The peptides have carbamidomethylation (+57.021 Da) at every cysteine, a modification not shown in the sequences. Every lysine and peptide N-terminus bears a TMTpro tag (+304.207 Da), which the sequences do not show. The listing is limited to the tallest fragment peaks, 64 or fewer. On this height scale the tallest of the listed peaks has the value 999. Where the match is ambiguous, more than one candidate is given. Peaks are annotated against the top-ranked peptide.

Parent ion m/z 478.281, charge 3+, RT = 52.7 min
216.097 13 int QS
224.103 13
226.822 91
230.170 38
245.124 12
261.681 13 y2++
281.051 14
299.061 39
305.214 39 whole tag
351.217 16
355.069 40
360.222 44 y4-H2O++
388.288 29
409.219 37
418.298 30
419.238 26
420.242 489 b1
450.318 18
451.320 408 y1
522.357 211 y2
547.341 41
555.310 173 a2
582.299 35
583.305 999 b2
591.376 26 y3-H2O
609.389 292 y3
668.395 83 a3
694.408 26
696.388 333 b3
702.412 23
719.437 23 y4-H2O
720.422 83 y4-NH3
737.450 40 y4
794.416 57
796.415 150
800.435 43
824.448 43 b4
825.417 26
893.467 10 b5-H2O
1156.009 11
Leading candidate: DYLQSAK, 99%
Theoretical neutral mass: 1431.8219 Da
Matched intensity: 80%
Bonds covered: 6 of 6
Measured neutral mass: 1431.821 Da

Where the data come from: Enzymatic digestion was performed using trypsin. Instrument | Orbitrap Fusion Lumos.